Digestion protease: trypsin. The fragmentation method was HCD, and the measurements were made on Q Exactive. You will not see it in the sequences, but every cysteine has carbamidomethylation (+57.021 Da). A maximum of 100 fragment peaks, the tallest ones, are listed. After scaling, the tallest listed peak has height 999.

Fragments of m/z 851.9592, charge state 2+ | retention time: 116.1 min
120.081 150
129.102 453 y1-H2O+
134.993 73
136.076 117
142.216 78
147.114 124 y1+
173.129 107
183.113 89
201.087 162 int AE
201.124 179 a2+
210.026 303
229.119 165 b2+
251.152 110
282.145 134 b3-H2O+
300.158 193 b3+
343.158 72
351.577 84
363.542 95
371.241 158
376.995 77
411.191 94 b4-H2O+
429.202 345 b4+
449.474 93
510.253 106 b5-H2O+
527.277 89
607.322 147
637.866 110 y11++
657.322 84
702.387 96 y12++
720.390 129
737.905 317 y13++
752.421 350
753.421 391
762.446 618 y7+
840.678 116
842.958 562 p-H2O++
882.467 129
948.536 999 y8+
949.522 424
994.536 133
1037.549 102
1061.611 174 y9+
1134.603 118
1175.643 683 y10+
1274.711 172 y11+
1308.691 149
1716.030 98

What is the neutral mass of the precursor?
The value is 1701.904 Da, the product of (m/z − 1.00728) and 2.

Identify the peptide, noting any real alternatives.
{"EVAEVNLWGTVRTTK": "99%"}

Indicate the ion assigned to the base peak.
For m/z 948.536, the assignment is y8+: the last 8 residues (WGTVRTTK), charge 1+.

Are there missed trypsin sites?
The number of missed sites is 1: after R12.